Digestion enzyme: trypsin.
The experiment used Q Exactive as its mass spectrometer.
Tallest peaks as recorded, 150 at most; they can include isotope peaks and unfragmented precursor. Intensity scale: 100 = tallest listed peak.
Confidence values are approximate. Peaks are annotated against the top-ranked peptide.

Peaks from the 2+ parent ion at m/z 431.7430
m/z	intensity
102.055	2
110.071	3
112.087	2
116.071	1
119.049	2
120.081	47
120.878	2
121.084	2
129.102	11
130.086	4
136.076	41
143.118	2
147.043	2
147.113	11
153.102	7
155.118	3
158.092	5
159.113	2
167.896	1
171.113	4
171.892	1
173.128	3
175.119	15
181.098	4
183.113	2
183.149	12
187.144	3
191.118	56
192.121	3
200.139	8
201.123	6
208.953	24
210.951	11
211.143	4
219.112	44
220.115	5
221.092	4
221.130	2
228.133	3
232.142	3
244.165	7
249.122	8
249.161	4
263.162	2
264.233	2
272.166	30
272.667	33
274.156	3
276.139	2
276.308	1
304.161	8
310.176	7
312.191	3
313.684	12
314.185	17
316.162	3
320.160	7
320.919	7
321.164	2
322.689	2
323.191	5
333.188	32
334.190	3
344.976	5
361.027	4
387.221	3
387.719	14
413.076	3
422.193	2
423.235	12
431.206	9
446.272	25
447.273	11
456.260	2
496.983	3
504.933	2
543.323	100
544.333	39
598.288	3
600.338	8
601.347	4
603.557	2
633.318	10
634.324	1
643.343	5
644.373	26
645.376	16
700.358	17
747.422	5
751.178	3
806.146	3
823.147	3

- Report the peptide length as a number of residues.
  8 residues.

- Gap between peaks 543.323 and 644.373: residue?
  Delta = 101.050; match: threonine (T) (residue mass 101.048).

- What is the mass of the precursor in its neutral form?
  That works out to 861.471 Da: (m/z − 1.00728) × 2.

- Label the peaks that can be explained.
  immonium R-NH3 (112.087) | immonium F (120.081) | immonium F isotope (121.084) | y1-NH3 (158.092) | y1 (175.119) | internal PI-CO (183.149) | a2 (191.118) | a2 isotope (192.121) | internal PI (211.143) | b2 (219.112) | b2 isotope (220.115) | internal FT-CO (221.130) | y2 (232.142) | internal FT (249.122) | y5-H2O 2+ (263.162) | y5 2+ (272.166) | internal TPI (312.191) | y6-H2O 2+ (313.684) | y3-NH3 (316.162) | b3 (320.160) | b3 isotope (321.164) | y6 2+ (322.689) | y3 (333.188) | y3 isotope (334.190) | y7-H2O 2+ (387.221) | y4 (446.272) | y4 isotope (447.273) | y5 (543.323) | y6 (644.373) | y6 isotope (645.376)

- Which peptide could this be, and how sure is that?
  AFTPITGR
Match probability: 99%

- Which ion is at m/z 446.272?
  The peak at m/z 446.272 is the ion y4, which here means the last 4 residues (ITGR), charge 1+.